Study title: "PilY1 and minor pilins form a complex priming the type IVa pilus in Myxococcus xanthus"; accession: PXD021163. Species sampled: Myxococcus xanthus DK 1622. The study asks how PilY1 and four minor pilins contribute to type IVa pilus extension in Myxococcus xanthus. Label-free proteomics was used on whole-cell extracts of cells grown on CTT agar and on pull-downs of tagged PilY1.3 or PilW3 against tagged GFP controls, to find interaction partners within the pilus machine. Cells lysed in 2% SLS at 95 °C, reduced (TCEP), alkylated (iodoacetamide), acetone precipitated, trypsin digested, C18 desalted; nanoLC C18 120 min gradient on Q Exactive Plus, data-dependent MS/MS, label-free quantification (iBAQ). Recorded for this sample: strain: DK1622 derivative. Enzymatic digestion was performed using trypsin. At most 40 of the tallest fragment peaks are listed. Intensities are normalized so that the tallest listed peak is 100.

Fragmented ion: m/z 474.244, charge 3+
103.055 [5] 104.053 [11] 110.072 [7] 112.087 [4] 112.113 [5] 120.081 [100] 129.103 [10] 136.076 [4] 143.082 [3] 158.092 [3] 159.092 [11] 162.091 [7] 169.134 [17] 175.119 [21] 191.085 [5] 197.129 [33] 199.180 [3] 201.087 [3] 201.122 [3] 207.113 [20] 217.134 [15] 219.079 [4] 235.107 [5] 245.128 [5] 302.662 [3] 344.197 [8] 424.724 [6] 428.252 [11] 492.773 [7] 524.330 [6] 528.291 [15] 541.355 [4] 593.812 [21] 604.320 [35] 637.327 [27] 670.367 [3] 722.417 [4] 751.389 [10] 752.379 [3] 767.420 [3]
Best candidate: FSMAEAGWPLRR
Confidence: 0.99
Monoisotopic mass: 1419.7081 Da
Bonds covered: 7 of 11
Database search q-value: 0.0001
From protein: nicotinate phosphoribosyltransferase (MXAN_5575, Q1D0V9)
Residues: 13-24
Taxon: Myxococcus xanthus
Neutral mass: 1419.710 Da
Order not fixed by the main ion series: A6-W8, P9-R11
Peak identities:
m/z 104.053: immonium M
m/z 112.087: immonium R-NH3
m/z 120.081: immonium F
m/z 158.092: y_1-NH3
m/z 159.092: immonium W
m/z 175.119: y_1
m/z 191.085: SM-CO internal
m/z 201.087: AE internal
m/z 207.113: a_2
m/z 219.079: SM internal
m/z 235.107: b_2
m/z 428.252: y_7^2
m/z 492.773: y_8^2
m/z 524.330: y_4-NH3
m/z 528.291: y_9^2
m/z 541.355: y_4
m/z 593.812: y_10^2
m/z 637.327: y_11^2